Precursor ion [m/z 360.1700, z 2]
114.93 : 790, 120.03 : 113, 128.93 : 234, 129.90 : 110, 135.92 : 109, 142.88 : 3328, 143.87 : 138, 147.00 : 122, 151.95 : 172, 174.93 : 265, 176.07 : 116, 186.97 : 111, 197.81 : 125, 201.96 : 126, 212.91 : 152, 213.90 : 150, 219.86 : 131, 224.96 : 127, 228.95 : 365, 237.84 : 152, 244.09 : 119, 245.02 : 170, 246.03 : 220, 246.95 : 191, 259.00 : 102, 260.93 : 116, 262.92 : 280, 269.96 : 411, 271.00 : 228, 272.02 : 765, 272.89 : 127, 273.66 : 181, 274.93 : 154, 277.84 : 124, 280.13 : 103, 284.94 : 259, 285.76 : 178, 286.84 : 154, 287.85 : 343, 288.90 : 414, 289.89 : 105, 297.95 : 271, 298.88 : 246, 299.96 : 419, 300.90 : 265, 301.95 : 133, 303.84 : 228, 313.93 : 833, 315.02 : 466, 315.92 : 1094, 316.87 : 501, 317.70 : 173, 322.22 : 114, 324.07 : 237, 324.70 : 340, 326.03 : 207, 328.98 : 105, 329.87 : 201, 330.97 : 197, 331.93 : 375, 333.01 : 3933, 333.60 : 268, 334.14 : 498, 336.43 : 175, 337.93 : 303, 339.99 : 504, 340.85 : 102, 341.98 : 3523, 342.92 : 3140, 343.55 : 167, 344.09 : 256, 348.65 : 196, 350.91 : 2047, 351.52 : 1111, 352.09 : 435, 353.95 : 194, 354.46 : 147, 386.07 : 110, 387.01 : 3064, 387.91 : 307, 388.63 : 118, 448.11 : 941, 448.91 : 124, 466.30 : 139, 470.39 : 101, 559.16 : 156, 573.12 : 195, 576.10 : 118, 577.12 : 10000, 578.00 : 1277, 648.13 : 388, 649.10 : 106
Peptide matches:
1) AAEDSAR - moderate
Precursor neutral mass: 718.325 Da
Annotation: 577.12 (y5), 333.01 (y3), 142.88 (b2), 387.01 (b4), 350.91 (parent-H2O++), 578.00 (y5 isotope), 448.11 (y4), 114.93 (a2), 272.02 (b3), 648.13 (y6), 387.91 (b4 isotope), 174.93 (y1), 246.03 (y2), 448.91 (y4 isotope), 649.10 (y6 isotope)

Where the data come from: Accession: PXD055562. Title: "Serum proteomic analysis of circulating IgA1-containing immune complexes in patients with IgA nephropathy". Source species: Homo sapiens. The peptides result from digestion with trypsin. Acquired on LTQ Orbitrap Velos. Expect fragment mass errors of up to 0.5 m/z.